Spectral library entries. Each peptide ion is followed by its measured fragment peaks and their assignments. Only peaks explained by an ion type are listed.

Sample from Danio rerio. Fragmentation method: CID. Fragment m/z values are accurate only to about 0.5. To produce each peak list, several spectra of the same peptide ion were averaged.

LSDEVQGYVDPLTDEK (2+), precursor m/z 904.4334
391.4 | 13.42 y3
427.2 | 10.74 b4-H2O
445.4 | 9.66 b4
492.2 | 11.37 y4
526.2 | 10.13 b5-H2O
544.4 | 10.25 b5
672.4 | 16.56 b6
685.4 | 17.55 y6-NH3
701.4 | 21.74 a7
702.4 | 100.00 y6
703.4 | 33.54 y6 isotope
729.4 | 9.77 b7
799.4 | 17.10 y7-H2O
817.4 | 85.69 y7
818.4 | 44.90 y7 isotope
874.4 | 11.01 b8-H2O
875.4 | 12.09 b8-NH3
892.4 | 23.65 b8
916.6 | 26.49 y8
917.6 | 18.77 y8 isotope
973.4 | 16.05 b9-H2O
974.4 | 10.15 b9-H2O isotope
991.6 | 30.25 b9
992.6 | 11.77 b9 isotope
1079.6 | 15.49 y9
1106.6 | 25.15 b10
1107.6 | 16.76 b10 isotope
1136.6 | 68.07 y10
1137.6 | 45.90 y10 isotope
1246.6 | 10.72 y11-H2O
1247.6 | 19.95 y11-NH3
1264.6 | 9.83 y11
1265.6 | 9.86 y11 isotope
1363.8 | 10.32 y12
1417.6 | 12.59 b13
1532.8 | 9.55 b14
ID confidence: 0.99

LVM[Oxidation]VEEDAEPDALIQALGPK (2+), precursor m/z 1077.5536
613.4 | 5.28 y6
717.4 | 5.48 b6
726.4 | 6.37 y7
727.6 | 2.90 y7 isotope
832.4 | 5.36 b7
839.6 | 4.86 y8
885.4 | 3.95 b8-H2O
903.4 | 9.82 b8
904.6 | 3.80 b8 isotope
910.6 | 3.78 y9
1004.6 | 3.13 a9
1014.6 | 11.01 b9-H2O
1015.6 | 4.44 b9-H2O isotope
1032.6 | 50.15 b9
1033.6 | 26.93 b9 isotope
1068.6 | 5.94 precursor-H2O++
1122.8 | 100.00 y11
1123.8 | 65.97 y11 isotope
1251.8 | 15.49 y12
1252.8 | 11.22 y12 isotope
1322.8 | 5.70 y13
1437.8 | 4.60 y14
1438.8 | 3.22 y14 isotope
1541.8 | 4.52 b14
1567.0 | 3.03 y15
1567.8 | 3.39 y15 isotope
1740.8 | 4.02 b16
1854.0 | 6.38 b17
1855.0 | 5.97 b17 isotope
ID confidence: 0.99

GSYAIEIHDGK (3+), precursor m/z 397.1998
145.0 | 9.05 b2
285.2 | 6.17 y5++
308.2 | 5.40 b3
349.2 | 22.79 y9+++ or y6++
361.2 | 2.25 b4-H2O
379.2 | 7.83 b4
391.2 | 100.00 precursor-H2O+++
406.4 | 16.72 y7++
441.8 | 44.46 y8++
492.4 | 2.31 b5
523.4 | 83.45 y9++
569.4 | 1.97 y5
698.4 | 4.73 y6
ID confidence: 0.99

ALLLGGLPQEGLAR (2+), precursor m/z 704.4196
246.0 | 3.95 y2
298.0 | 7.06 b3
383.2 | 4.40 a4
411.2 | 5.16 b4
416.2 | 4.12 y4
440.2 | 3.05 a5
468.2 | 6.50 b5
497.4 | 3.57 a6
507.2 | 2.89 b6-H2O
525.4 | 15.64 b6
545.2 | 4.22 y5
555.8 | 13.61 y11++
610.4 | 10.77 a7
612.4 | 10.11 y12++
620.4 | 13.57 b7-H2O
621.6 | 5.44 b7-H2O isotope
638.4 | 49.85 b7
695.4 | 6.00 precursor-H2O++
770.4 | 100.00 y7
845.6 | 1.71 b9-H2O
883.6 | 9.18 y8
940.6 | 21.09 y9
992.6 | 3.83 b10
997.6 | 39.55 y10
1110.6 | 5.48 y11
1162.6 | 3.50 b12
1233.8 | 3.55 b13
1234.8 | 3.29 b13 isotope
ID confidence: 0.99

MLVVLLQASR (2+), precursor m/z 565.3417
245.0 | 28.18 b2
261.8 | 73.32 y2
333.0 | 57.58 y3
344.0 | 35.14 b3
461.0 | 99.05 y4
462.0 | 26.49 y4 isotope
574.2 | 92.48 y5
669.4 | 55.25 b6
687.4 | 63.54 y6
786.4 | 77.25 y7
787.4 | 32.79 y7 isotope
797.4 | 31.25 b7
868.4 | 100.00 b8
869.4 | 45.94 b8 isotope
885.6 | 44.89 y8
886.4 | 29.42 y8 isotope
955.4 | 47.63 b9
956.4 | 29.40 b9 isotope
ID confidence: 0.99

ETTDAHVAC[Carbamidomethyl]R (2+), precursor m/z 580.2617
335.2 | 2.80 y2
357.2 | 6.14 y6++
406.2 | 11.24 y3
429.2 | 2.89 b4-H2O
465.2 | 3.80 y8++
505.4 | 8.44 y4
515.8 | 4.87 y9++
571.4 | 100.00 precursor-H2O++
637.4 | 6.02 b6-H2O
642.4 | 10.30 y5
655.2 | 2.10 b6
713.4 | 4.66 y6
736.4 | 5.59 b7-H2O
754.4 | 3.00 b7
807.4 | 2.00 b8-H2O
828.4 | 2.96 y7
ID confidence: 0.99